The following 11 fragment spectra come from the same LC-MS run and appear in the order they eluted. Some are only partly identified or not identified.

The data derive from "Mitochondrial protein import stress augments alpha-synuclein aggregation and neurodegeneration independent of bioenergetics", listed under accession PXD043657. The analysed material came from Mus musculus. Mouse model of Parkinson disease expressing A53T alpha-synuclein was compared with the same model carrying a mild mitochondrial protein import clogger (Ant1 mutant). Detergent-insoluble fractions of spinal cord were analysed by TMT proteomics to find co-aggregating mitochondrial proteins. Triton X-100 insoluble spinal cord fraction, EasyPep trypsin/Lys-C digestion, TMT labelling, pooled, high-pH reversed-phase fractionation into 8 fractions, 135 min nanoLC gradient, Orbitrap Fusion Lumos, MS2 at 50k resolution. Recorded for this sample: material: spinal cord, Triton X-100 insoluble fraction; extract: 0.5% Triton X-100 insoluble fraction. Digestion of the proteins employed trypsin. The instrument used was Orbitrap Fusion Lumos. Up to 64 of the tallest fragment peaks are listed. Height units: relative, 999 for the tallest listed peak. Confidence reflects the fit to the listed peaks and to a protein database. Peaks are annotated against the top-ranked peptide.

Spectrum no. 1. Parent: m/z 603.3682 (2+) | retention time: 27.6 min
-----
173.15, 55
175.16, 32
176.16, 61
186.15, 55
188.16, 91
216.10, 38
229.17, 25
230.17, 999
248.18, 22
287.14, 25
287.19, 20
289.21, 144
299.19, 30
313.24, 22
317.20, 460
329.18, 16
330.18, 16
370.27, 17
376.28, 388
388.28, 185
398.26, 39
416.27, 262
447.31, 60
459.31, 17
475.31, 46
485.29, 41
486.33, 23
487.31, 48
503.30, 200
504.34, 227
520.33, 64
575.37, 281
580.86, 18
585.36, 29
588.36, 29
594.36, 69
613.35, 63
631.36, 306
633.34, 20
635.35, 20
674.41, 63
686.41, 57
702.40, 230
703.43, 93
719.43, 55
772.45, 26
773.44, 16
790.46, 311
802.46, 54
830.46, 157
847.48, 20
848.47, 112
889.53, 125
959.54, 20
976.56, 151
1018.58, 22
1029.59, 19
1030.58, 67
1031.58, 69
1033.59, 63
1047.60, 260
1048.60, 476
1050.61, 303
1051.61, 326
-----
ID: no peptide assigned

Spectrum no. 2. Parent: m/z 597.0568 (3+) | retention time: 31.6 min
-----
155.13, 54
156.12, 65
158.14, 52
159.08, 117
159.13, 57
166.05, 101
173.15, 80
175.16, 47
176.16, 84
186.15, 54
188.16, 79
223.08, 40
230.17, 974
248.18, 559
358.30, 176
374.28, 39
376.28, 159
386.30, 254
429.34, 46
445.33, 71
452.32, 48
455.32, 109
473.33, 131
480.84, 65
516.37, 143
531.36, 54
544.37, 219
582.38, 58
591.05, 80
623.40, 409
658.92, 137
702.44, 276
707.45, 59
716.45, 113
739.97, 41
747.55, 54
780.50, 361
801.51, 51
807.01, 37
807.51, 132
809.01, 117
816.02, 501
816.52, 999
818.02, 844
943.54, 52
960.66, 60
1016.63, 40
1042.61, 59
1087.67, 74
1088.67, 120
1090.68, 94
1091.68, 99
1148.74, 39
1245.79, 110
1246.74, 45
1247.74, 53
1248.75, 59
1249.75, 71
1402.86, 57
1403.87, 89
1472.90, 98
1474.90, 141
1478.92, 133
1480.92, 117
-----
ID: none found

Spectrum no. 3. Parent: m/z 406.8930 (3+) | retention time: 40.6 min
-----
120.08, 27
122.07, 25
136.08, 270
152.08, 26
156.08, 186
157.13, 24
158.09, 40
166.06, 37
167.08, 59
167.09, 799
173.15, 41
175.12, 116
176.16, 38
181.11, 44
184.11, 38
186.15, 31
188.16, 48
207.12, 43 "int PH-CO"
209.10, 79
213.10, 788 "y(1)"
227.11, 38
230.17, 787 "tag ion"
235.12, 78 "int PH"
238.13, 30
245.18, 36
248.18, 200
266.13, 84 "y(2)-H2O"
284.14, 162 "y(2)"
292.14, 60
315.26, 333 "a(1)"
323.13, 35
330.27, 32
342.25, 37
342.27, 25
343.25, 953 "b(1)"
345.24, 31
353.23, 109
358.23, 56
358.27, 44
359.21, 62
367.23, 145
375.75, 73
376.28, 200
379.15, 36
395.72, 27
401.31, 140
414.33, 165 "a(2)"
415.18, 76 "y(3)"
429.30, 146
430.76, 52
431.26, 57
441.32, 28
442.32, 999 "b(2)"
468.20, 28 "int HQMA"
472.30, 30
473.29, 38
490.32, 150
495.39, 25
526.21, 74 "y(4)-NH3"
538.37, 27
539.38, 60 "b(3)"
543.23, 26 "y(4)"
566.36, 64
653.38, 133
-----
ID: (+229.16)-LVPHQMAH(+57.02) - moderate

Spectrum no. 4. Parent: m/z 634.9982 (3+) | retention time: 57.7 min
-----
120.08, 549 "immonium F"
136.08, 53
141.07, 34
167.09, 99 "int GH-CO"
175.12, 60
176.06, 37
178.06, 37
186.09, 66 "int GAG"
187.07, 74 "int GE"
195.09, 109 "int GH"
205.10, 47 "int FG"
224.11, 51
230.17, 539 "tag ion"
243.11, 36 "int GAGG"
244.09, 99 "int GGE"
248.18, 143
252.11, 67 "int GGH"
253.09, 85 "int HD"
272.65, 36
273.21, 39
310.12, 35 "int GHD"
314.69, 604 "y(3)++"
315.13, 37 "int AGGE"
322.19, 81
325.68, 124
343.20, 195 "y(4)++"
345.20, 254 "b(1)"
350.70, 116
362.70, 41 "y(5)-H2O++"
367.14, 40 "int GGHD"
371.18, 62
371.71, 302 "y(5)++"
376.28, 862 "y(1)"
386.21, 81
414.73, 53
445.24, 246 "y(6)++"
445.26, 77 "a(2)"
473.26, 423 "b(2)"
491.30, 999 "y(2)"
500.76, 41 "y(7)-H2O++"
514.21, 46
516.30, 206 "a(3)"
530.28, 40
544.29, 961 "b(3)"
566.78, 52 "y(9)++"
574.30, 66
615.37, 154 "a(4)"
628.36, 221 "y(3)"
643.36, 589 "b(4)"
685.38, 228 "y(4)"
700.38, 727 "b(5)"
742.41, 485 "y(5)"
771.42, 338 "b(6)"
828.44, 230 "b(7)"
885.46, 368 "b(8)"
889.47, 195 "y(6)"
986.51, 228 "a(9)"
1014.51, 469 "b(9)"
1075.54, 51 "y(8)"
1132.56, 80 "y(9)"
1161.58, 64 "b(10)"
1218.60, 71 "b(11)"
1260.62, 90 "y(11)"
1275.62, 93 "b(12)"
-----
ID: (+229.16)-DQAVGAGGEFGGHDK(+229.16) - very strong
Chemical formula: C76[13C]8H129N21[15N]2O27
Error: +4.7 ppm
Residues the ladder does not order: none

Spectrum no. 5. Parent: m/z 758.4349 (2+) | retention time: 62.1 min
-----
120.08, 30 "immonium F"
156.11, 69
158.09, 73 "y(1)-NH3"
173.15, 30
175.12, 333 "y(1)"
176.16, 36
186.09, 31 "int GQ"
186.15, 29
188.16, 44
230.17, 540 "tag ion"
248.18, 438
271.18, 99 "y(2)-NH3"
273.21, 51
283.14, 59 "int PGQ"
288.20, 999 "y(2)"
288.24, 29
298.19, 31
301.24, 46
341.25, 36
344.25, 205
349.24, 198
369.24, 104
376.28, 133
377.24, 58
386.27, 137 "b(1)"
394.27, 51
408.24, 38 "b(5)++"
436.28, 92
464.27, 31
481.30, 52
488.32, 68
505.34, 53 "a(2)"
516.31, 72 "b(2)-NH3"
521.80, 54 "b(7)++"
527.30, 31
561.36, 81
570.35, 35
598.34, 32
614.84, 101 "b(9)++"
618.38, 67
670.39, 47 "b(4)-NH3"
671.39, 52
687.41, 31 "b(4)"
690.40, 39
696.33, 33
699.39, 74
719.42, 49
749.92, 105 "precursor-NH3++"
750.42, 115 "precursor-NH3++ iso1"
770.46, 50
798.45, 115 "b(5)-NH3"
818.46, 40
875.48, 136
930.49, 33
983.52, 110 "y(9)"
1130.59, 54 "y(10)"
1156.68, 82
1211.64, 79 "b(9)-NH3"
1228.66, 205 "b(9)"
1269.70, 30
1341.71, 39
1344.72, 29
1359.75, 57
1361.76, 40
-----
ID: (+229.16)-RFPGQLNADLR - very strong
Chemical formula: C64[13C]4H111N20[15N]O18
Error: +2.1 ppm
Residues the ladder does not order: P3-G4, L6-N7, A8-D9

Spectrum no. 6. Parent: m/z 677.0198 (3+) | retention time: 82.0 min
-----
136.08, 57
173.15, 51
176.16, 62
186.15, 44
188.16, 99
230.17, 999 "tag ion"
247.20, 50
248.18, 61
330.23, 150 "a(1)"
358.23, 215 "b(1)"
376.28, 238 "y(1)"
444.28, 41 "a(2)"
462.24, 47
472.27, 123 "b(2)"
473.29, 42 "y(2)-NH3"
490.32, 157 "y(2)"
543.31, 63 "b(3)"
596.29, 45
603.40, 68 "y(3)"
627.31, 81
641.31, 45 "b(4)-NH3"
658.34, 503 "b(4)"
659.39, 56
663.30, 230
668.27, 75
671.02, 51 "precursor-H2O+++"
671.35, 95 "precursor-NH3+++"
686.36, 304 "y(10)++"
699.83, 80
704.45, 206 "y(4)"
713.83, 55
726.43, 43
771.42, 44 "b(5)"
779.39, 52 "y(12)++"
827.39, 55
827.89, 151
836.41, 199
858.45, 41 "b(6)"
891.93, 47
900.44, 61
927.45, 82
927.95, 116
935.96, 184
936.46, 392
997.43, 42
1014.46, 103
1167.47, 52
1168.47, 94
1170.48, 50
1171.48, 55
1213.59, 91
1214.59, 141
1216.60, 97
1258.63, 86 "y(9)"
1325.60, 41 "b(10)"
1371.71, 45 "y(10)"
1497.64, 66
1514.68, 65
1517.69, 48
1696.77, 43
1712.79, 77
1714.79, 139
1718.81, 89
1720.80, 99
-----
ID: (+229.16)-QNADISAMQDTINK(+229.16) with a sodium ion in place of a proton (+21.982 Da) (unlocalised) - strong

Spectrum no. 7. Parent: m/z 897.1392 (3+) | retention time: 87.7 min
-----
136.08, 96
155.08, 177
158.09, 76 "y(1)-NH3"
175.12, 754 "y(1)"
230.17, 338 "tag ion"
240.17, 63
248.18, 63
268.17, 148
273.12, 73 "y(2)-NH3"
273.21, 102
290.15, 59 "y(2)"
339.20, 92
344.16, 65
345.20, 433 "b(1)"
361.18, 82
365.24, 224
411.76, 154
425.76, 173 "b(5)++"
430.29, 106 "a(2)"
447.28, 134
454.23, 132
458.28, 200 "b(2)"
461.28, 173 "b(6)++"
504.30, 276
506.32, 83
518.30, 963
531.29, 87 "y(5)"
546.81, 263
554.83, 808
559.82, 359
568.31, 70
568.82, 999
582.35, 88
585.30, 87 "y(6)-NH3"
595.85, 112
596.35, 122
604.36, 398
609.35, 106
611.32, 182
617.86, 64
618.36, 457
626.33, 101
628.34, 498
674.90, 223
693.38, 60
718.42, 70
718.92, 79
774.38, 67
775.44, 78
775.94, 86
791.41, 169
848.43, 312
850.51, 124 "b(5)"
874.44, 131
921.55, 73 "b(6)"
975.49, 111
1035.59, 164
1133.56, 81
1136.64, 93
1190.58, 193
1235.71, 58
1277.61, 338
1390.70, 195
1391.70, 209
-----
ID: (+229.16)-DLVHRAEQHASELQ(+0.98)SRAGALDR - weak; or (+229.16)-DLVHRAEQ(+0.98)HASELQSRAGALDR - very weak

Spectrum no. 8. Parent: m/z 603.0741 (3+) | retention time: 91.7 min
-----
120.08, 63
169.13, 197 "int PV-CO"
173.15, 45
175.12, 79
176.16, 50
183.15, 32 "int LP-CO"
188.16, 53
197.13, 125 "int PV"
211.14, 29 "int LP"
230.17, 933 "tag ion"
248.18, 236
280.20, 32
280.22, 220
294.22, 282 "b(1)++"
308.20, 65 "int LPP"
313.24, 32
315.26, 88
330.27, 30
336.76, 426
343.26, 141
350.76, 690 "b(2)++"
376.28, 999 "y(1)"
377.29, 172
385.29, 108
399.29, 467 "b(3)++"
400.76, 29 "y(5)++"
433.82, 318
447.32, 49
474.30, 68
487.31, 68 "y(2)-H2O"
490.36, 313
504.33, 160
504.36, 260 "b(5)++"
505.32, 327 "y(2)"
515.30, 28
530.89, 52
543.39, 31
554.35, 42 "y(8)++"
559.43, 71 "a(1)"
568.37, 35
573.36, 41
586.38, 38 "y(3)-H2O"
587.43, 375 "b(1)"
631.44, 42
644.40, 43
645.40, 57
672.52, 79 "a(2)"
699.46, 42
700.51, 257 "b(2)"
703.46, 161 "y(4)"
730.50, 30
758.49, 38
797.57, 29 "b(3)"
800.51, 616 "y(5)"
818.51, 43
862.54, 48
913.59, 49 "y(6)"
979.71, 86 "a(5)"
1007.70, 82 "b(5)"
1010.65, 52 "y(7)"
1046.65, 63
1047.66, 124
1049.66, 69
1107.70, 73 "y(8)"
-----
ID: (+229.16)-K(+229.16)LPPLPVVEK(+229.16) - very strong
Chemical formula: C78[13C]12H154N15[15N]3O19
Error: +3.0 ppm
Residues the ladder does not order: none

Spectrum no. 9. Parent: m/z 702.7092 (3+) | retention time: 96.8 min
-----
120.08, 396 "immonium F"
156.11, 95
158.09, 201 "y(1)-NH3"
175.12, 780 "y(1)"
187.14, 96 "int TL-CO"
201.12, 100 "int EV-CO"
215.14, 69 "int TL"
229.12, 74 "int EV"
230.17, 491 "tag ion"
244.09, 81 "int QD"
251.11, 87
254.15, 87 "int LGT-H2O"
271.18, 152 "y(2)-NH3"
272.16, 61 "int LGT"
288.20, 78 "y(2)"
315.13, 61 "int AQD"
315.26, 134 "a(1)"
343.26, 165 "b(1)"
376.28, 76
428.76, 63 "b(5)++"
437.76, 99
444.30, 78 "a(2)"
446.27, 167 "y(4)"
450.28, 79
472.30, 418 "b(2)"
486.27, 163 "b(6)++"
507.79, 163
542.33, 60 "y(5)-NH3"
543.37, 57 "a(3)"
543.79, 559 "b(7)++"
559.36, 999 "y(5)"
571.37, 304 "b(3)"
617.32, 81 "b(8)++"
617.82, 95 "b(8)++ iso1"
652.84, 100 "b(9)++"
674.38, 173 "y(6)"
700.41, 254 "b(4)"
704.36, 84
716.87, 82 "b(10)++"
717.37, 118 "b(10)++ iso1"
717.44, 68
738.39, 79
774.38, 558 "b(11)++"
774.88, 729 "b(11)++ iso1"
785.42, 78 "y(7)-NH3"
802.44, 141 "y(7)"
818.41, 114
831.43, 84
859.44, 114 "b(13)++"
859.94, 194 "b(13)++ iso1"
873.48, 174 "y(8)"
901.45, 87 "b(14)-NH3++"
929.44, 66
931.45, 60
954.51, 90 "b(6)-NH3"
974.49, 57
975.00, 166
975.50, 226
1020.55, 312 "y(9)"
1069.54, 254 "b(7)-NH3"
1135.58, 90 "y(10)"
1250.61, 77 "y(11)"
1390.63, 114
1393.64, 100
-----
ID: (+229.16)-LEVERDN(+0.98)FAQDLGTLR - very strong
Chemical formula: C88[13C]4H149N24[15N]O31
Error: +4.8 ppm
Residues the ladder does not order: none

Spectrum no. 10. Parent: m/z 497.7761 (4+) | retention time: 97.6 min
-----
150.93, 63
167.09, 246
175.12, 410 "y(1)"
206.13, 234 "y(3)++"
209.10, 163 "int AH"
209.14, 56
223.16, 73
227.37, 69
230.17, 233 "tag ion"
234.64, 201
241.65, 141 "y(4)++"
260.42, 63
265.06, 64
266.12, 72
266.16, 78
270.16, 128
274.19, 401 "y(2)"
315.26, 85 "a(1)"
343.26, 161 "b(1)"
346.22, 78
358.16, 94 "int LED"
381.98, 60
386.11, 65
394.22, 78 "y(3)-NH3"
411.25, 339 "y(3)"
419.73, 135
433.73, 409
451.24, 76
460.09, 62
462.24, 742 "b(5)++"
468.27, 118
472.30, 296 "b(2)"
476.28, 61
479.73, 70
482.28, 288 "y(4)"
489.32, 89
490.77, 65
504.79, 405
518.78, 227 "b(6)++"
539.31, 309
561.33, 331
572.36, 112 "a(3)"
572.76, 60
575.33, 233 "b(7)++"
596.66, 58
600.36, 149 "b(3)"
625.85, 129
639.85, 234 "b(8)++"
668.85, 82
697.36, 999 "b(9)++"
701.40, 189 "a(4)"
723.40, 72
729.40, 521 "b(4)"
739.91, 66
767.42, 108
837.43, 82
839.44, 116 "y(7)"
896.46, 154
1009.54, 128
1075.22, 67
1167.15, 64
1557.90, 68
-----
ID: (+229.16)-LEQEH(+57.02)LLEDIAHVR - weak; or (+229.16)-LEQEHLLEDIAH(+57.02)VR - very weak; or (+229.16)-LEQEHLLED(+57.02)IAHVR - very weak

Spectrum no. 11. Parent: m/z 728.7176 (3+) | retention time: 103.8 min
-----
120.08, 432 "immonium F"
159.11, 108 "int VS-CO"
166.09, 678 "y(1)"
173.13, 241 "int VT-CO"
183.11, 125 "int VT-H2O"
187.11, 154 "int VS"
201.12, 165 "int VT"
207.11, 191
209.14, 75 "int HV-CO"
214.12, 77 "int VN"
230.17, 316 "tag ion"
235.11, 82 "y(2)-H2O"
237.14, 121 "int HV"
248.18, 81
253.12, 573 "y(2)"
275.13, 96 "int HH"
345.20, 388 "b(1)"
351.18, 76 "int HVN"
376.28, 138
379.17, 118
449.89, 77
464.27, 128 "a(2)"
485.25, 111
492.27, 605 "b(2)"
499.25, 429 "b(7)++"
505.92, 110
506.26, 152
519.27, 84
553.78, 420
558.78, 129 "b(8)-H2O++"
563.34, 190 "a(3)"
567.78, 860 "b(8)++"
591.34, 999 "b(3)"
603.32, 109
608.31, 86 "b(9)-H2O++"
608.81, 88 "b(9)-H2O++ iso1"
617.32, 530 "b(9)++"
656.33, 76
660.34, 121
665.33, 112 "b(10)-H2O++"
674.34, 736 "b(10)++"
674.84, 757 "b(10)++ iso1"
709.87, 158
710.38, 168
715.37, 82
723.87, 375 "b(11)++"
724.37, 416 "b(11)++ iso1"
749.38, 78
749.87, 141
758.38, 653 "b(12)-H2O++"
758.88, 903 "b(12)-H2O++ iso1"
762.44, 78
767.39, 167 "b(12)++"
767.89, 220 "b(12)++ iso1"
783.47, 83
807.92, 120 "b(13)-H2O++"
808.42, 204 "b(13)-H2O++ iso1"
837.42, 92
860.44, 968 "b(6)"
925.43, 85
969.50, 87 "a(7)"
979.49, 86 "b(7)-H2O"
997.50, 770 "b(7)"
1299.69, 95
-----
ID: (+229.16)-DFVPGDHHVNVSVVTVSF - very strong
Chemical formula: C97[13C]4H151N24[15N]O29
Error: +4.4 ppm
Residues the ladder does not order: P4-D6, V13-V16